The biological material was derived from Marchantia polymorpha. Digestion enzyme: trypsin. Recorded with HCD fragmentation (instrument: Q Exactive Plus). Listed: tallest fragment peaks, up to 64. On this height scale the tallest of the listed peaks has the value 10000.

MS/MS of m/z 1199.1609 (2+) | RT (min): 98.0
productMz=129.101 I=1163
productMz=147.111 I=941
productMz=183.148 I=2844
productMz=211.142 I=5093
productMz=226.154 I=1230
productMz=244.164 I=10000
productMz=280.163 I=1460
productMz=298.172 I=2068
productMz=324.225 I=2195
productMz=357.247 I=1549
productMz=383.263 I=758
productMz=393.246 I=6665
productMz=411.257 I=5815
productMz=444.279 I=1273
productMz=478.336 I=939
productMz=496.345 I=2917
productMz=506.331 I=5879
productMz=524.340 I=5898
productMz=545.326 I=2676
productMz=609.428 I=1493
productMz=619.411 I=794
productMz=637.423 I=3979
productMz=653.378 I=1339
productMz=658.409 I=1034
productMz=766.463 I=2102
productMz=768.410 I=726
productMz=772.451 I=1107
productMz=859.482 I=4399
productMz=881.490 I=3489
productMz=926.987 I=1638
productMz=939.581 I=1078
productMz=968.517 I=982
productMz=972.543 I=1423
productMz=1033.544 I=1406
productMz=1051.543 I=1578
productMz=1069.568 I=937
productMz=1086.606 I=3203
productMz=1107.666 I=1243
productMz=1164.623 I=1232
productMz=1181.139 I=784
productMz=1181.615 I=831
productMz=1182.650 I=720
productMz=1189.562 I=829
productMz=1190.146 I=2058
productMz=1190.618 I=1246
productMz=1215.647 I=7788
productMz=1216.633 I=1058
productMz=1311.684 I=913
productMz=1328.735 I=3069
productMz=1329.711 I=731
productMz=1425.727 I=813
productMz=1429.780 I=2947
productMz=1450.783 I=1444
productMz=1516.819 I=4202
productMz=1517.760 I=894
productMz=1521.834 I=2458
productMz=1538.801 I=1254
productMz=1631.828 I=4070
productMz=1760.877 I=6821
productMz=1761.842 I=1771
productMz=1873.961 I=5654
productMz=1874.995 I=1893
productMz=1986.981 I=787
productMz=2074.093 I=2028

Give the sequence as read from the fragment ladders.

Precursor (2+) at m/z 1199.1609: neutral mass 2396.307 Da.

We read the y series from the C-terminus, starting from water plus a proton (19.018):
y1 147.111: +128.093 = K
y2 244.164: +97.053 = P
y3 357.247: +113.083 = L/I
y4 444.279: +87.032 = S
y5 545.326: +101.047 = T
y6 658.409: +113.083 = L/I
y7 772.451: +114.042 = N
y8 859.482: +87.031 = S
y10 1086.606: +227.124 = a gap consistent with A + R, or L/I + N, or Q + V
y11 1215.647: +129.041 = E
y12 1328.735: +113.088 = L/I
y13 1429.780: +101.045 = T
y14 1516.819: +87.039 = S
y15 1631.828: +115.009 = D
y16 1760.877: +129.049 = E
y17 1873.961: +113.084 = L/I
From the end of the y ladder to the whole peptide (MH+): 523.35 = a gap, not read here

Start at 1.007 (a proton) and follow the b series from the N-terminus:
b2 211.142: +210.135 = a gap consistent with L/I + P
b3 324.225: +113.083 = L/I
b4 411.257: +87.032 = S
b5 524.340: +113.083 = L/I
b6 637.423: +113.083 = L/I
b7 766.463: +129.040 = E
b8 881.490: +115.027 = D
b9 968.517: +87.027 = S
b10 1069.568: +101.051 = T
b11 1182.650: +113.082 = L/I
b12 1311.684: +129.034 = E
b13 1425.727: +114.043 = N

Joining the ladders at b 1425.727 and y 859.482: 113.11 = L/I

Sequence with mass gaps: [210.135]LSLLEDSTLENLSNLTSLPK. Each L may be isoleucine.

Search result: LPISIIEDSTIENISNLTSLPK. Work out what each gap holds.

LP accounts for the 210.135 gap (calc. 210.137).
Its calculated mass is 2396.305 Da, and the precursor gives 2396.307.

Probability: 95%
Matched peaks:
147.111: y1
244.164: y2
357.247: y3
444.279: y4
545.326: y5
658.409: y6
772.451: y7
859.482: y8
1086.606: y10
1215.647: y11
1328.735: y12
1429.780: y13
1516.819: y14
1631.828: y15
1760.877: y16
1873.961: y17
211.142: b2
324.225: b3
411.257: b4
524.340: b5
637.423: b6
766.463: b7
881.490: b8
968.517: b9
1069.568: b10
1182.650: b11
1311.684: b12
1425.727: b13
129.101: y1-H2O
226.154: y2-H2O
393.246: b4-H2O
506.331: b5-H2O
619.411: b6-H2O
183.148: a2
383.263: a4
496.345: a5
609.428: a6
1190.146: prec-H2O²⁺
280.163: internal PIS-H2O
298.172: internal PIS
653.378: internal PISIIE